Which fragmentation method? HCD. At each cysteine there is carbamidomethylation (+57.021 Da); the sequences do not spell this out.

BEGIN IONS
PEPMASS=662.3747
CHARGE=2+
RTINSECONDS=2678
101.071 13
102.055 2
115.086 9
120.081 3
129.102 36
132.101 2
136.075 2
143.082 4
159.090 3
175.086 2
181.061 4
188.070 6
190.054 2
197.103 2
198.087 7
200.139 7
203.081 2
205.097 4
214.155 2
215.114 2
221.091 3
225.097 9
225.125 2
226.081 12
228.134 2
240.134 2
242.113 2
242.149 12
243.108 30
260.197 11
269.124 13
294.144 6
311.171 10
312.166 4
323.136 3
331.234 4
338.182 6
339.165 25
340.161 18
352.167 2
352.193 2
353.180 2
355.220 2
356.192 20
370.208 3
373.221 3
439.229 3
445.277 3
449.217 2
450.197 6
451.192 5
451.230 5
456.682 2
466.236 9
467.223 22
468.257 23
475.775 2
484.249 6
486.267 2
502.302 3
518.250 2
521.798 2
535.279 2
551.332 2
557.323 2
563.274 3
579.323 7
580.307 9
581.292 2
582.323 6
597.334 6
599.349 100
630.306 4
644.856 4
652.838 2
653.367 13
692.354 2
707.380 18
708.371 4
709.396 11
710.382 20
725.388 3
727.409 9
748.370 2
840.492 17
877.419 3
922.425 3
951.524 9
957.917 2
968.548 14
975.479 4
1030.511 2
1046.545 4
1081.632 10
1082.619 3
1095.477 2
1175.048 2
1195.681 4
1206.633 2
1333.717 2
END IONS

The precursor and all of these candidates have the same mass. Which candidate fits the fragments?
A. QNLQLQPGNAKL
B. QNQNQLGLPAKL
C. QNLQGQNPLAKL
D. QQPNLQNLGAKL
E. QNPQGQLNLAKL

A
Matched b and y ions by option: 16 for A, 6 for B, 10 for C, 4 for D and 7 for E.

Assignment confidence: 99%
Fragment matches: a1 = 101.071 | y1 = 132.101 | internal AK = 200.139 | internal LQ-28 = 214.155 | a2 = 215.114 | b2-18 = 225.097 | b2-17 = 226.081 | internal NL = 228.134 | internal LQ = 242.149 | b2 = 243.108 | y2 = 260.197 | internal PGN = 269.124 | y3 = 331.234 | b3-18 = 338.182 | b3-17 = 339.165 | internal PGNA = 340.161 | b3 = 356.192 | internal QLQ = 370.208 | y4 = 445.277 | b4-18 = 466.236 | b4-17 = 467.223 | internal PGNAK = 468.257 | b4 = 484.249 | y5 = 502.302 | b5-18 = 579.323 | b5-17 = 580.307 | y6-17 = 582.323 | b5 = 597.334 | y6 = 599.349 | parent-18(2+) = 653.367 | b6-18 = 707.380 | b6-17 = 708.371 | y7-17 = 710.382 | b6 = 725.388 | y7 = 727.409 | y8 = 840.492 | y9-17 = 951.524 | y9 = 968.548 | b10-18 = 1046.545 | y10 = 1081.632 | y11 = 1195.681